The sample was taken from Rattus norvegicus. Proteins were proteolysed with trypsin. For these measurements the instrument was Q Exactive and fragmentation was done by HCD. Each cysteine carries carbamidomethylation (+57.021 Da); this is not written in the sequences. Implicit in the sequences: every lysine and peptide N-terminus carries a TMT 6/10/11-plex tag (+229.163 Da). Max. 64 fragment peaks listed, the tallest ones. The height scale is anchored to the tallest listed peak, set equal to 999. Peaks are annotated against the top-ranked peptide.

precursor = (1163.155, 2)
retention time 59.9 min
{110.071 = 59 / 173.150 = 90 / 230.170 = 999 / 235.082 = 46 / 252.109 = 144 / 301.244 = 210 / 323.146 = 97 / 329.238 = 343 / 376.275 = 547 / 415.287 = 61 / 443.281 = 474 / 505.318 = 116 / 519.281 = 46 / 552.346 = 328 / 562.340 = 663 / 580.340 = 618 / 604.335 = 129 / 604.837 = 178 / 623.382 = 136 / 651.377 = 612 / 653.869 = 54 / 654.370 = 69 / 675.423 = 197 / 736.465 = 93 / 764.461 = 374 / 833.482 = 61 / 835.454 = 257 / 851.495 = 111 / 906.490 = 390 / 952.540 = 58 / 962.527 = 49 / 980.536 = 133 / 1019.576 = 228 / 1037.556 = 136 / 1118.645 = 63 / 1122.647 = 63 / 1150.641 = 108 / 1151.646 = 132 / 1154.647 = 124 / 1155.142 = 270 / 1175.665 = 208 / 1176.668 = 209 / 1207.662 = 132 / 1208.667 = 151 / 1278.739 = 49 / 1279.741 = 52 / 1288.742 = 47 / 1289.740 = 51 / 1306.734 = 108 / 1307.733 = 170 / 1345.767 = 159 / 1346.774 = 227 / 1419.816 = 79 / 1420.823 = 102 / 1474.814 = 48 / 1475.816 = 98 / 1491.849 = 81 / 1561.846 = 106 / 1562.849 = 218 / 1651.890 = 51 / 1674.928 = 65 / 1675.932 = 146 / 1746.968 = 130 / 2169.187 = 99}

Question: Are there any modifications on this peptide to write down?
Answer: No, none.

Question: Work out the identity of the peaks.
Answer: 376.275 y1, 505.318 y2, 562.340 y3, 675.423 y4, 835.454 y5, 906.490 y6, 1019.576 y7, 1118.645 y8, 1175.665 y9, 1288.742 y10, 1345.767 y11, 1474.814 y12, 1561.846 y13, 1674.928 y14, 329.238 b1, 443.281 b2, 580.340 b3, 651.377 b4, 764.461 b5, 851.495 b6, 980.536 b7, 1037.556 b8, 1150.641 b9, 1207.662 b10, 604.335 b10^2, 1306.734 b11, 653.869 b11^2, 1419.816 b12, 833.482 b6-H2O, 962.527 b7-H2O, 301.244 a1, 415.287 a2, 552.346 a3, 623.382 a4, 736.465 a5, 952.540 a7, 1122.647 a9, 1278.739 a11, 1154.647 prec-NH3^2, 252.109 internal NH, 323.146 internal NHA, 110.071 immonium H, 230.170 whole tag, 604.837 b10^2+i, 654.370 b11^2+i, 1151.646 b9+i, 1155.142 prec-NH3^2+i, 1176.668 y9+i, 1208.667 b10+i, 1279.741 a11+i, 1289.740 y10+i, 1307.733 b11+i, 1346.774 y11+i, 1420.823 b12+i

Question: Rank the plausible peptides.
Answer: VNHALSEGLGVIACIGEK, probability 99%

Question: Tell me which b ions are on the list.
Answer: b1, b2, b3, b4, b5, b6, b7, b8, b9, b10, b11 and b12.